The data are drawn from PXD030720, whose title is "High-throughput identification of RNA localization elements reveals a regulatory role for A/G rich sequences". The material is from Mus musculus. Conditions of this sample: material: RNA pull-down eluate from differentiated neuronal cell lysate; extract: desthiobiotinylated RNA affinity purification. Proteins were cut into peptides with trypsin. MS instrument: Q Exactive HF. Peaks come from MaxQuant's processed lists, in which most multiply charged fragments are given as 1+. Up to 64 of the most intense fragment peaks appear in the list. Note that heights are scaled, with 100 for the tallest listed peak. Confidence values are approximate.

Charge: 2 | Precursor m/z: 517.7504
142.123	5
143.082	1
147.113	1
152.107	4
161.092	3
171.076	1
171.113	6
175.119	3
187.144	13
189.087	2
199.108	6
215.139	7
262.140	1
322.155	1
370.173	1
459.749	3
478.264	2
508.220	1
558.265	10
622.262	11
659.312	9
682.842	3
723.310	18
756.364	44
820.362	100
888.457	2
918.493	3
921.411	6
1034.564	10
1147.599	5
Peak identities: 175.12 [y1 +R], 322.16 [y2 +M[Oxidation]], 508.22 [y4 +GE], 622.26 [y5 +N], 723.31 [y6 +T], 820.36 [y7 +P], 921.41 [y8 +T], 215.14 [b2 +LT], 558.27 [y5-CH4SO], 659.31 [y6-CH4SO], 756.36 [y7-CH4SO], 187.14 [a2], 171.11 [int TP-CO], 199.11 [int TP], 370.17 [int PTNG]
What it could be:
1) LTPTNGEM[Oxidation]R (99%)
Calculated mass: 1033.4862 Da
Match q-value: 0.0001
Taxon: Mus musculus
Neutral mass: 1033.486 Da
Residues the ladder does not order: G6-E7